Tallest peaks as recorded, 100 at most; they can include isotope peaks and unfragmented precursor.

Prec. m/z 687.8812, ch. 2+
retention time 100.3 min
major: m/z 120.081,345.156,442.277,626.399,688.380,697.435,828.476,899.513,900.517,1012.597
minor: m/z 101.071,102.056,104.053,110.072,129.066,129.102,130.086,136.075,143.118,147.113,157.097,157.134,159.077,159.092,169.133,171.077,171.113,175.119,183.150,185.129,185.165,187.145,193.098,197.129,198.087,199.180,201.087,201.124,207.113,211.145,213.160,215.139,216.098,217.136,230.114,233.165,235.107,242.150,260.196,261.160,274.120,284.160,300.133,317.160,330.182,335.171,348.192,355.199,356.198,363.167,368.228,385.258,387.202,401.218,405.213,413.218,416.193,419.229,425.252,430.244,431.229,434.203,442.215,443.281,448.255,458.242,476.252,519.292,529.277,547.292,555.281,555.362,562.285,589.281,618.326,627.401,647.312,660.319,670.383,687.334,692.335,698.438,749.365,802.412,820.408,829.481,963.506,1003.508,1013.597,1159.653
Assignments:
| m/z | ion |
|---|---|
| 899.513 | y9 |
| 828.476 | y8 |
| 442.277 | y4 |
| 120.081 | F immonium |
| 697.435 | y7 |
| 1012.597 | y10 |
| 626.399 | y6 |
| 900.517 | y9 isotope |
| 345.156 | b4-H2O |
| 555.362 | y5 |
| 829.481 | y8 isotope |
| 175.119 | y1 |
| 216.098 | b3 |
| 1013.597 | y10 isotope |
| 385.258 | y3 |
| 363.167 | b4 |
| 335.171 | a4 |
| 698.438 | y7 isotope |
| 198.087 | b3-H2O |
| 235.107 | int(SF) |
| 448.255 | a5 |
| 233.165 | int(FI-CO) |
| 458.242 | b5-H2O |
| 207.113 | int(SF-CO) |
| 101.071 | a2 |
| 476.252 | b5 |
| 261.160 | int(FI) |
| 104.053 | M immonium |
| 627.401 | y6 isotope |
| 443.281 | y4 isotope |
| 529.277 | b6-H2O |
| 425.252 | y4-NH3 |
| 129.066 | b2 |
| 183.150 | int(PL-CO) |
| 171.113 | int(LG) |
| 348.192 | int(SFI) |
| 242.150 | int(ALG) |
| 547.292 | b6 |
| 185.129 | int(IA) |
| 143.118 | int(LG-CO) |
| 330.182 | int(SFI-H2O) |
| 660.319 | b7-H2O |
| 820.408 | b9 |
| 211.145 | int(PL) |
| 157.134 | int(IA-CO) |
| 419.229 | int(ASFI) |
| 519.292 | a6 |
| 368.228 | y3-NH3 |
| 749.365 | b8 |
| 159.077 | int(AS) |
Suggested sequence: GASFIAMAALGPLR
Estimated confidence: very strong, 99%
Other contenders: none in contention
Molecular formula: C62H103N17O16S | Theoretical neutral mass: 1373.7489 Da | Precursor mass error: -0.8 ppm | Intensity explained: 78% | Backbone bonds with an ion: 11 of 13 | Neutral mass: 1373.748 Da | Order taken from the database: G1-A2, P12-L13

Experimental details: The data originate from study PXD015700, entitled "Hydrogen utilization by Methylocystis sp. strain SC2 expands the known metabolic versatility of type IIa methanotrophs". The sample derives from Methylocystis hydrogenophila. Sample conditions: strain: SC2; material: cells. Protein digestion was performed with trypsin. MS used: Q Exactive.